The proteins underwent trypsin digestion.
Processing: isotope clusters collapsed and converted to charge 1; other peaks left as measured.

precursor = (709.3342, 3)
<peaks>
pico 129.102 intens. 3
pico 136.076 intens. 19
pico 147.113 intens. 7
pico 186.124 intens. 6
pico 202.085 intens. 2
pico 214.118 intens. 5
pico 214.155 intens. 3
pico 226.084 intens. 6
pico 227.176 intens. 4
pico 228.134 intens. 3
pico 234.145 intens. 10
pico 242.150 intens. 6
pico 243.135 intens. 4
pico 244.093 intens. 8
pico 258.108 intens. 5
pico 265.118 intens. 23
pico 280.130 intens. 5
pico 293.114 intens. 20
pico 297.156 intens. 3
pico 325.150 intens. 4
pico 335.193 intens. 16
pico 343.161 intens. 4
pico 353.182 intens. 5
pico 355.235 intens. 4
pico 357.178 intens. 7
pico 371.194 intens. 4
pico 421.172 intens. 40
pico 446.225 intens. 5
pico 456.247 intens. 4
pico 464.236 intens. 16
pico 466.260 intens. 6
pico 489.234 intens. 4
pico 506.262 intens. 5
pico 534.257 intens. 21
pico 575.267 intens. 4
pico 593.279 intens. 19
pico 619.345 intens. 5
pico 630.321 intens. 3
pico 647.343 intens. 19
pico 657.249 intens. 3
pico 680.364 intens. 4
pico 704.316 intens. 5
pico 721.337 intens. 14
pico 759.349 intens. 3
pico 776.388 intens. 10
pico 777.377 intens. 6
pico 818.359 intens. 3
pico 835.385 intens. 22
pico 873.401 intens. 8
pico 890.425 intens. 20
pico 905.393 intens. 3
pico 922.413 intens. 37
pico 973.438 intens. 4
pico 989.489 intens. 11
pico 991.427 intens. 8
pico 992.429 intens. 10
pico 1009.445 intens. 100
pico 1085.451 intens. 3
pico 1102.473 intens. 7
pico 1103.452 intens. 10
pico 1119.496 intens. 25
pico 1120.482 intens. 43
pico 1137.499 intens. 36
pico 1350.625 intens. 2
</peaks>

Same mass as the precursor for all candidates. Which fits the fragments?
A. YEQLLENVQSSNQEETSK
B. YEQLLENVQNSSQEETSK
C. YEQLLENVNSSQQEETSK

(A)
Matched ions (b and y): 18 for A, 16 for B and 15 for C.

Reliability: very high, 99%
Ion assignments: y9 (1009.45) | y10-NH3 (1120.48) | b3 (421.17) | y8 (922.41) | y10 (1137.50) | y10-H2O (1119.50) | a2 (265.12) | y7 (835.39) | b4 (534.26) | b7 (890.43) | b2 (293.11) | b5 (647.34) | Y immonium (136.08) | y5 (593.28) | y4 (464.24) | y3 (335.19) | y6 (721.34) | b8 (989.49) | y2 (234.15) | b6 (776.39) | int EN (244.09) | b7-NH3 (873.40) | y9-H2O (991.43) | y1 (147.11) | int LEN (357.18) | int NV-CO (186.12) | int EN-H2O (226.08) | int QL (242.15) | y6-NH3 (704.32) | int EQ (258.11) | int NV (214.12) | int EQL-H2O (353.18) | y4-H2O (446.23) | a5 (619.35) | a4 (506.26) | int QLL (355.24) | int LL (227.18) | int ENV (343.16) | int LENV (456.25) | y5-H2O (575.27) | int EQL (371.19) | int LE (243.14) | int ENV-H2O (325.15) | int VQ (228.13) | y8-NH3 (905.39) | int QL-CO (214.16) | y1-H2O (129.10) | y7-NH3 (818.36) | b5-NH3 (630.32) | y12 (1350.63)